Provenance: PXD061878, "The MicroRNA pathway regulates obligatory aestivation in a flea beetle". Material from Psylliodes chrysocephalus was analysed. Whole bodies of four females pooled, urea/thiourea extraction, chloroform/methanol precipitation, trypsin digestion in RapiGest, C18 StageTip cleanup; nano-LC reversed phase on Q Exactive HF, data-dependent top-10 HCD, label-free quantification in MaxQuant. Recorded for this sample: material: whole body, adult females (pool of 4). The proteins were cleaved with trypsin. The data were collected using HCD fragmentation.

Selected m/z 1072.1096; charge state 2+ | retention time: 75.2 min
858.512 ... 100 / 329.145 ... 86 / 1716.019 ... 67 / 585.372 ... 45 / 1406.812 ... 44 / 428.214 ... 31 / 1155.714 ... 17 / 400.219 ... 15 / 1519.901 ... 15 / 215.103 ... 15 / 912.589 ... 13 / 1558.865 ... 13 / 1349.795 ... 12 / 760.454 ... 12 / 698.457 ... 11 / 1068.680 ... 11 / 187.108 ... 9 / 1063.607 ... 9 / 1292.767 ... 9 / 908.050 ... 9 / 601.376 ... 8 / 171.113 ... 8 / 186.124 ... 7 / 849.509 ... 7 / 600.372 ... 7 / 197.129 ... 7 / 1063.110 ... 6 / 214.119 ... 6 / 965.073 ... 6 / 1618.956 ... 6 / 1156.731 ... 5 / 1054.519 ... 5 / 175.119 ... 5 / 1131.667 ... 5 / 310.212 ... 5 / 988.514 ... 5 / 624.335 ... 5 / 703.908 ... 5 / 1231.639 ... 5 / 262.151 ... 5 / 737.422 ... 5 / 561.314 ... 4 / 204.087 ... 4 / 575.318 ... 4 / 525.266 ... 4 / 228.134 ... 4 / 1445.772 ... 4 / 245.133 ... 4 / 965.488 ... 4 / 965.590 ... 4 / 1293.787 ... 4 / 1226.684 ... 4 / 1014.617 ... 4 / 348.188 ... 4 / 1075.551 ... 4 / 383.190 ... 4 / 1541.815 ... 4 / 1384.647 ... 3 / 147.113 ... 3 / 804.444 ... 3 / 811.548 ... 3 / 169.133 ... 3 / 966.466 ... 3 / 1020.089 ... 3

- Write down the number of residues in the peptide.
  21 residues in total.

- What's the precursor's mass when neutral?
  2142.205 Da, found by subtracting 1.00728 from the m/z and multiplying the difference by 2.

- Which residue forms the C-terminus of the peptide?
  Residue: arginine (R).

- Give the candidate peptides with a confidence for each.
  1. DVNVPVIGGHSGVTIIPLLSR [0.90]

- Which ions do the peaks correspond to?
  internal VP-CO = 169.133, internal IG = 171.113, y1 = 175.119, internal VN-CO = 186.124, a2 = 187.108, internal VP = 197.129, internal VN = 214.119, b2 = 215.103, internal IGG = 228.134, y2 = 262.151, internal PVI = 310.212, b3 = 329.145, a4 = 400.219, b4 = 428.214, b5 = 525.266, internal PVIGGH = 561.314, y5 = 585.372, b6 = 624.335, y6 = 698.457, y14^2 = 703.908, b7 = 737.422, y15^2 = 760.454, y7 = 811.548, y17-H2O^2 = 849.509, y17^2 = 858.512, y18^2 = 908.050, y8 = 912.589, y19^2 = 965.073, b10 = 988.514, y20^2 = 1014.617, precursor-H2O^2 = 1063.110, precursor-NH3^2 = 1063.607, y10 = 1068.680, b11 = 1075.551, y11 = 1155.714, b13 = 1231.639, y12 = 1292.767, y13 = 1349.795, y14 = 1406.812, b15 = 1445.772, y15 = 1519.901, b16-NH3 = 1541.815, b16 = 1558.865, y16 = 1618.956, y17 = 1716.019